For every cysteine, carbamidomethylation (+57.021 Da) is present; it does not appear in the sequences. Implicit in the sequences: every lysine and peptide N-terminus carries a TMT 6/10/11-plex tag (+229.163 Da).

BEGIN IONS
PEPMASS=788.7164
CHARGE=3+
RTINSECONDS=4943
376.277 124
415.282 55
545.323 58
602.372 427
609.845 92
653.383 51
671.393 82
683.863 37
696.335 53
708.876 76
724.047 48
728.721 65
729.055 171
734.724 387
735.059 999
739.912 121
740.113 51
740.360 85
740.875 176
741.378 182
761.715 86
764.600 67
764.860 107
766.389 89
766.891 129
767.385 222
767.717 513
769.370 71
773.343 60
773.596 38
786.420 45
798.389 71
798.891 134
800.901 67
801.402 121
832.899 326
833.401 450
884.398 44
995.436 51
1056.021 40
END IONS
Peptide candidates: {"KLEMEEM[+15.9949]DDS[+79.9663]PEK": "almost certain"}
PTMs: oxidation on M7 and phosphorylation on S10; Calculated mass: 2363.1246 Da; Error: +1.2 ppm; Cleavages seen: 7 of 12; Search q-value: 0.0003; Protein: RNA-binding protein, putative (PF3D7_1454000, Q8IKT8); Species: Plasmodium falciparum; Neutral mass: 2363.127 Da; Stretches of unproven order: K1-E3, M4-E5, M7-D8, P11-E12
Fragment ions: 376.277 y1 +K; 602.372 y3 +PE; 769.370 y4 +S[+79.9663]; 884.398 y5 +D; 415.282 b3²⁺ +KLE; 545.323 b5²⁺ +ME; 609.845 b6²⁺ +E; 740.875 b8²⁺ +M[+15.9949]D; 798.389 b9²⁺ +D; 671.393 y4-H3PO4; 786.420 y5-H3PO4; 832.899 b10-H3PO4²⁺; 767.385 precursor-CH4SO³⁺; 741.378 b8²⁺+i; 767.717 precursor-CH4SO³⁺+i; 798.891 b9²⁺+i; 833.401 b10-H3PO4²⁺+i

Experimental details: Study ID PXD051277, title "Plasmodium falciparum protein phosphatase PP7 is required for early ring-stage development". Sample source (organism): Plasmodium falciparum 3D7. Conditions of this sample: strain: 3D7 DiCre PP7-HA:loxP; material: schizonts (saponin-lysed parasite pellet); medium: RPMI 1640 with Albumax II in human erythrocytes; extract: SMOAC phosphopeptide enrichment, basic reversed-phase fractionation; tmt channels: vehicle (DMSO) vs rapamycin-induced PP7 disruption, 5 each; fraction: fraction 4. Enzyme used for proteolysis: trypsin. The measurements used Orbitrap Eclipse as the mass spectrometer and CID for fragmentation.